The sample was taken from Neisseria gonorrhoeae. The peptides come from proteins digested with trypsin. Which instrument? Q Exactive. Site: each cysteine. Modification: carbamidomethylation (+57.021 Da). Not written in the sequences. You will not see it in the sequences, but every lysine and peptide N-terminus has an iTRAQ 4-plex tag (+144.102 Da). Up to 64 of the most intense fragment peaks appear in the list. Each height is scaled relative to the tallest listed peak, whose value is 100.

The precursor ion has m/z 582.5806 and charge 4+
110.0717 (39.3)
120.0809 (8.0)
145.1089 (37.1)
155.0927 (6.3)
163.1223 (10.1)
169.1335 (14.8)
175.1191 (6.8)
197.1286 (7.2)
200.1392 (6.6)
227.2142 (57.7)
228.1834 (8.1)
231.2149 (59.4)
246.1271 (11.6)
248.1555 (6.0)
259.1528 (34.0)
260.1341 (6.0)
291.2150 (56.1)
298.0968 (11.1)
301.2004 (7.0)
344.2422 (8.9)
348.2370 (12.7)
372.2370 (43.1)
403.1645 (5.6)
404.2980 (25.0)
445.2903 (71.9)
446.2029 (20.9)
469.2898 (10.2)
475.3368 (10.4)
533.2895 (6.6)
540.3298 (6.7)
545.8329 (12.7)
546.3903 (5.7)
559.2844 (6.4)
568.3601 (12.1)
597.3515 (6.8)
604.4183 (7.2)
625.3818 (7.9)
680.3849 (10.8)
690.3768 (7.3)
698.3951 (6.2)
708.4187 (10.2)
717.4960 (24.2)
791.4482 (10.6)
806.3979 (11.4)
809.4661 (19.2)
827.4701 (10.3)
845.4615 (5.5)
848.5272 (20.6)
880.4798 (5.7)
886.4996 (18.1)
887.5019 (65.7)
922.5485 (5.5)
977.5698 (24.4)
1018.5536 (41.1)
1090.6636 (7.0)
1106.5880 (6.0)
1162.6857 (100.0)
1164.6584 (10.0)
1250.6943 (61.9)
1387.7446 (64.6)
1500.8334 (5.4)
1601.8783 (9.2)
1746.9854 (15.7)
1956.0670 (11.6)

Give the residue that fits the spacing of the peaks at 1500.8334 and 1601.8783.
The residue mass of threonine (T) is 101.0477, which matches the gap of 101.0449.

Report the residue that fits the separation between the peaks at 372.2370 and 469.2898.
The match is proline (P): gap 97.0528, residue mass 97.0528.

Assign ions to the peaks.
110.0717 Imm-H, 145.1089 intact tag, 169.1335 internal PV-CO, 197.1286 internal PV, 259.1528 b1, 291.2150 y1, 298.0968 internal HC, 344.2422 a2, 348.2370 y2, 372.2370 b2, 403.1645 internal CIE, 445.2903 y3, 469.2898 b3, 533.2895 internal EMK, 545.8329 y7²⁺, 568.3601 b4, 625.3818 b5, 708.4187 b6-H2O, 717.4960 y4, 809.4661 b7-H2O, 827.4701 b7, 848.5272 y5, 880.4798 y13²⁺, 922.5485 b8-H2O, 977.5698 y6, 1090.6636 y7, 1250.6943 y8, 1387.7446 y9, 1500.8334 y10, 1601.8783 y11, 1956.0670 y15

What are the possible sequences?
NIPVGTTIHCIEMKPGK
Certainty: 99%